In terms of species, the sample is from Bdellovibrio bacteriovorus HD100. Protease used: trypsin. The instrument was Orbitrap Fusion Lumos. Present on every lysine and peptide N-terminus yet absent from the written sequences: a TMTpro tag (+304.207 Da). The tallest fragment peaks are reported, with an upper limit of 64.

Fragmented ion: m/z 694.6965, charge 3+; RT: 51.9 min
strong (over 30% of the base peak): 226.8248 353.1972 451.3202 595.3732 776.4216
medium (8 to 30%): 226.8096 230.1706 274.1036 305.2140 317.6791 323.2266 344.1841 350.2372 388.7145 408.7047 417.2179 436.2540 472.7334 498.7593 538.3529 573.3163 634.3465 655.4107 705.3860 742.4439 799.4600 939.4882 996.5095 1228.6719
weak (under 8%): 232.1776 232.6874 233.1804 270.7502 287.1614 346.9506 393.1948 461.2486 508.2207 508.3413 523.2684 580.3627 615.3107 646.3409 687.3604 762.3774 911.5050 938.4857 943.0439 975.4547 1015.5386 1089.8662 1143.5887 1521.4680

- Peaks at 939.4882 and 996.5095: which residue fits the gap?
  The spacing comes out at 57.0213. That corresponds to glycine (G), residue mass 57.0215.

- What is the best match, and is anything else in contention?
  GSGQAAYGASEGFGSK
Conf.: almost certain
Other contenders: -

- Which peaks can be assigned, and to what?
  451.3202 → y1
538.3529 → y2
595.3732 → y3
742.4439 → y4
799.4600 → y5
1015.5386 → y7
1143.5887 → y9
634.3465 → b4
705.3860 → b5
776.4216 → b6
939.4882 → b7
996.5095 → b8
274.1036 → int(SEG)
305.2140 → cleaved tag

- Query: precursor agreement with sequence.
  Since the calculated m/z is 694.6964, the error works out to +0.1 ppm.

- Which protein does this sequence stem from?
  Hypothetical abductin-like protein (Bd0834, Q6MPL5), residues 575 to 590.